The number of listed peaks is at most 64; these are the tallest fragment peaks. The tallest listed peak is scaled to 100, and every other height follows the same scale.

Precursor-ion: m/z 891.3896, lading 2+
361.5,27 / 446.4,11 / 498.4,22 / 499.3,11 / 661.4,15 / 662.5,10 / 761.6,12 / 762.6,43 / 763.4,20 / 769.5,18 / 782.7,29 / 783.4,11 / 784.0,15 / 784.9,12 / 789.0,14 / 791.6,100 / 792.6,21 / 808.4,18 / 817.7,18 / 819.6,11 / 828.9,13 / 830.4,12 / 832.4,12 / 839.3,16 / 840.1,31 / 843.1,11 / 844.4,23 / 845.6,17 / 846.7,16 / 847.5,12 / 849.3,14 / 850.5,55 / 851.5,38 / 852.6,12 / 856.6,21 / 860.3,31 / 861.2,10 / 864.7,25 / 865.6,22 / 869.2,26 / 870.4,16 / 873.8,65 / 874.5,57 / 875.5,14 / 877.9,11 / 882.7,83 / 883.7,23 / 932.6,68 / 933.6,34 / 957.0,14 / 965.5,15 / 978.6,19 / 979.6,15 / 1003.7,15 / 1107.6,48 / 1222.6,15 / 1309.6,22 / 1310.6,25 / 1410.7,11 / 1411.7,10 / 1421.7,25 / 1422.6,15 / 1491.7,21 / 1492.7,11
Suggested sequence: SLGNTSDESETYHWR
Conf.: 98%
Modifications: none
Calculated monoisotopic mass: 1780.7653 Da
Precursor error: -0.3 ppm
Intensity explained: 35%
Bonds covered: 10 of 14
Source protein: DmX-like protein 2 (Dmxl2, Q8BPN8)
Residues: 1036-1050
Protein's organism: Mus musculus
Measured neutral mass: 1780.765 Da
Cleavage: one end was not made by the enzyme
Annotated peaks: 361.5 (y2) | 498.4 (y3) | 661.4 (y4) | 762.6 (y5) | 763.4 (y5 M+1) | 791.6 (y13(2+)) | 874.5 (y6-NH3 or b9-NH3) | 882.7 (p-H2O(2+)) | 978.6 (y7) | 1107.6 (y8) | 1222.6 (y9) | 1309.6 (y10) | 1410.7 (y11) | 1411.7 (y11 M+1) | 1421.7 (b13) | 1422.6 (b13 M+1)

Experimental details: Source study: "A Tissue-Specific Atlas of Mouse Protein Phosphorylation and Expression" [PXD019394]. The material is from Mus musculus. Sample details: run type: fraction series; material: brain; extract: whole proteome, in-gel tryptic digest; fraction: 2. The proteins underwent trypsin digestion. Instrument and fragmentation method: LTQ Orbitrap, CID. Fragment tolerance: 0.5 m/z.